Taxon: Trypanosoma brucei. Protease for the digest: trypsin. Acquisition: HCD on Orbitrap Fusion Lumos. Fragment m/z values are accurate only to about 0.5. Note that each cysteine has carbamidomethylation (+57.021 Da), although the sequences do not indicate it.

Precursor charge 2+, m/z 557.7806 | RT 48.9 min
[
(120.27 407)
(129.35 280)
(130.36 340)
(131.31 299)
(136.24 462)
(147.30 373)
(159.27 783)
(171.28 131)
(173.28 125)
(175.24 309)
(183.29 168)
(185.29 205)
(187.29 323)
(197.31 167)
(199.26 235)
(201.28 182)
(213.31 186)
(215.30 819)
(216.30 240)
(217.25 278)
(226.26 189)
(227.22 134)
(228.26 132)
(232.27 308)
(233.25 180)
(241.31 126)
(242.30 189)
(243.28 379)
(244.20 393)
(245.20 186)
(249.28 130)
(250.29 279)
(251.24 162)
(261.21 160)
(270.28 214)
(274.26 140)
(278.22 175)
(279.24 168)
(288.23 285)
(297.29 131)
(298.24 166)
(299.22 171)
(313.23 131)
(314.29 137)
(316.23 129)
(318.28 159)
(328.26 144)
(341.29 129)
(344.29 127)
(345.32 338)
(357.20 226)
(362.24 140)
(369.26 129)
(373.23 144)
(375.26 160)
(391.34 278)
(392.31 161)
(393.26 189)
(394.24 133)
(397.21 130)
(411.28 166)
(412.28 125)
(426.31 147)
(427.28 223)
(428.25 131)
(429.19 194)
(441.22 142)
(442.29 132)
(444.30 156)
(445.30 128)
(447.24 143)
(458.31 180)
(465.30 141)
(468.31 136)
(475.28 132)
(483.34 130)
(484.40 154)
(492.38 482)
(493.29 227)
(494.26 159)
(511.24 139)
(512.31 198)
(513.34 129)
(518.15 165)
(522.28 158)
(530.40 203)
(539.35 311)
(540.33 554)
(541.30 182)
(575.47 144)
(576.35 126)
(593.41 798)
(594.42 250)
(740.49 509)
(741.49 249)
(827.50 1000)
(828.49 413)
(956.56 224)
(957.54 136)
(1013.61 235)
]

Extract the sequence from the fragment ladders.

The precursor sits at m/z 557.7806 with charge 2+, so the neutral mass is 1113.547 Da.

From a start of water plus a proton (19.018), the y ions read from the C-terminal end:
y1 175.24: +156.22 = R
y2 232.27: +57.03 = G
y3 345.32: +113.05 = L/I
y4 492.38: +147.06 = F
y5 593.41: +101.03 = T
y6 740.49: +147.08 = F
y7 827.50: +87.01 = S
y8 956.56: +129.06 = E
y9 1013.61: +57.05 = G
The last y ion falls 100.94 short of MH+, which corresponds to T

b-ion series, N-terminus onward, starting at 1.007 (a proton):
b2 159.27: +158.26 = maybe A + S, or G + T; order not shown
b3 288.23: +128.96 = E
b4 375.26: +87.03 = S
b5 522.28: +147.02 = F

With a calculated mass of 1113.545 Da, TGESFTFIGR is the matched peptide. Telling L from I takes more than these masses.

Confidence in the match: 99%
Peak identities: 827.50 = y7+; 593.41 = y5+; 159.27 = b2+; 740.49 = y6+; 492.38 = y4+; 828.49 = y7+ isotope; 120.27 = imm. F; 345.32 = y3+; 175.24 = y1+; 232.27 = y2+; 288.23 = b3+; 594.42 = y5+ isotope; 741.49 = y6+ isotope; 1013.61 = y9+; 357.20 = b4-H2O+; 956.56 = y8+; 270.28 = b3-H2O+; 375.26 = b4+; 522.28 = b5+; 328.26 = y3-NH3+; 957.54 = y8+ isotope; 297.29 = y5++